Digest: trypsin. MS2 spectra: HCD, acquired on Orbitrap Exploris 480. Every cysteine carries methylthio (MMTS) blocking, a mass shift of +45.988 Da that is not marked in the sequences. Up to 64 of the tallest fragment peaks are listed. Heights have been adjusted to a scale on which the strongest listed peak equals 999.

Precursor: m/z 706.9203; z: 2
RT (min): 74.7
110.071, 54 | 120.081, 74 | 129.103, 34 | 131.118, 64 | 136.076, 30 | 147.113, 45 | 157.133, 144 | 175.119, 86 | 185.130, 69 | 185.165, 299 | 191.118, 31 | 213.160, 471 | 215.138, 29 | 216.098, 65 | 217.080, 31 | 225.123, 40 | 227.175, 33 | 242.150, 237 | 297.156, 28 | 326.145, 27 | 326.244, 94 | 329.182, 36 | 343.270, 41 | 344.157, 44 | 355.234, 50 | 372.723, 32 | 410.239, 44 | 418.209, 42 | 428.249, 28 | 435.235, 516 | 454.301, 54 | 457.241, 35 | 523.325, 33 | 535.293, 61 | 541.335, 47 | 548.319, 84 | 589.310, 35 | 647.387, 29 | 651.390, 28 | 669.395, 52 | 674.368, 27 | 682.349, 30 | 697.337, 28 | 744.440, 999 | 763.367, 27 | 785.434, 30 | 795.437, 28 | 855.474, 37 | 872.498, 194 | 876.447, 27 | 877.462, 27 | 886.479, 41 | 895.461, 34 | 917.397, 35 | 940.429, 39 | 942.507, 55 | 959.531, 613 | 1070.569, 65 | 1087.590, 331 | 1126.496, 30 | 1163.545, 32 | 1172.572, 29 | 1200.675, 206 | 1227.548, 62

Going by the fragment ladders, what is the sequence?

The 2+ precursor at m/z 706.9203 corresponds to a neutral mass of 1411.826 Da.

Start at 19.018 (water plus a proton) and follow the y series from the C-terminus:
y1 175.119: +156.101 = R
y3 435.235: +260.116 = a gap that fits L/I + M(+15.99), or P + Y (order open)
y4 548.319: +113.084 = L/I
y5 647.387: +99.068 = V
y6 744.440: +97.053 = P
y7 872.498: +128.058 = Q
y8 959.531: +87.033 = S
y9 1087.590: +128.059 = Q
y10 1200.675: +113.085 = L/I
The whole peptide (MH+) lies 212.16 above the last y ion, matching a gap that fits L/I + V (order open)

Beginning at a proton (1.007), read the b ions from the N-terminus:
b2 213.160: +212.153 = a gap that fits L/I + V (order open)
b3 326.244: +113.084 = L/I
b4 454.301: +128.057 = Q
b5 541.335: +87.034 = S
b6 669.395: +128.060 = Q

These singly charged ions give only part of the sequence: [212.153]LQSQPVL[260.116]R. Read L as L or I.

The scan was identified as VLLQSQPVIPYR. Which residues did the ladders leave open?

212.153 = VL (calculated 212.152)
260.116 = PY (calculated 260.116)
The peptide's calculated mass is 1411.819 Da.

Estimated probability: 0.99
Annotation: 744.440 (y6+), 959.531 (y8+), 435.235 (y3+), 213.160 (b2+), 1087.590 (y9+), 185.165 (a2+), 242.150 (internal LQ), 1200.675 (y10+), 872.498 (y7+), 326.244 (b3+), 175.119 (y1+), 548.319 (y4+), 1070.569 (y9-NH3+), 216.098 (internal QS), 535.293 (y9-H2O++), 942.507 (y8-NH3+), 454.301 (b4+), 669.395 (b6+), 355.234 (internal LLQ), 541.335 (b5+), 344.157 (internal QSQ), 418.209 (y3-NH3+), 855.474 (y7-NH3+), 329.182 (internal LQS), 457.241 (internal LQSQ), 523.325 (b5-H2O+), 227.175 (internal LL), 372.723 (y6++), 136.076 (imm. Y), 647.387 (y5+), 326.145 (internal QSQ-H2O)